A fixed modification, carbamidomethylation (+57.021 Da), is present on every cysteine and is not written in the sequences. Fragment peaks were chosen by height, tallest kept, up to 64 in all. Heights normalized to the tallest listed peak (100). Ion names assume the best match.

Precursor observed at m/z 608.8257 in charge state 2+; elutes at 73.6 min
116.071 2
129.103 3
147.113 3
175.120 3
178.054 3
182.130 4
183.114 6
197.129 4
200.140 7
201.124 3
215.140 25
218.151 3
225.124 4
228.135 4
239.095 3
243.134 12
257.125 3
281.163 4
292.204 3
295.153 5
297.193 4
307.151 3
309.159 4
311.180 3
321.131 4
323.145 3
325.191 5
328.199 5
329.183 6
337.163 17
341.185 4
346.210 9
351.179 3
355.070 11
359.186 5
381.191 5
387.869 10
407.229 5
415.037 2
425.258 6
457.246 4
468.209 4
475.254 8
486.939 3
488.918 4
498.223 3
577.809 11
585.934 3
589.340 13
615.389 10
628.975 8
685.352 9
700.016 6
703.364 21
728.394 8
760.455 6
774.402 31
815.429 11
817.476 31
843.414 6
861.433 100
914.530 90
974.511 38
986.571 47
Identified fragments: y1 +K = 147.113 | y2 +A = 218.151 | y3 +Q = 346.210 | y4 +E = 475.254 | y6 +S(+27.99)L = 703.364 | y7 +A = 774.402 | y8 +S = 861.433 | y9 +L = 974.511 | b2 +EL = 243.134 | y1-18 = 129.103 | y2-18 = 200.140 | y2-17 = 201.124 | y3-18 = 328.199 | y3-17 = 329.183 | y4-18 = 457.246 | y6-18 = 685.352 | b2-18 = 225.124 | a2 = 215.140
Top candidate: ELLSAS(+27.99)LEQAK, 90%
Modifications: formylation on S6
Mass error: +1.8 ppm
Intensity explained: 42%
Backbone bonds with an ion: 8 of 10
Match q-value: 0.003
From protein: Uncharacterized protein (CHLRE_09g405500v5, A0A2K3DF70)
Residues: 139-149
Species: Chlamydomonas reinhardtii
Observed mass: 1215.637 Da

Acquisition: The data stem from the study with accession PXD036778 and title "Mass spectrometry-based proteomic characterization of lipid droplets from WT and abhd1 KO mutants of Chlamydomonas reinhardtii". The sample was sourced from Chlamydomonas reinhardtii. Enzymatic digestion was performed using trypsin. Acquisition was done on Q Exactive HF.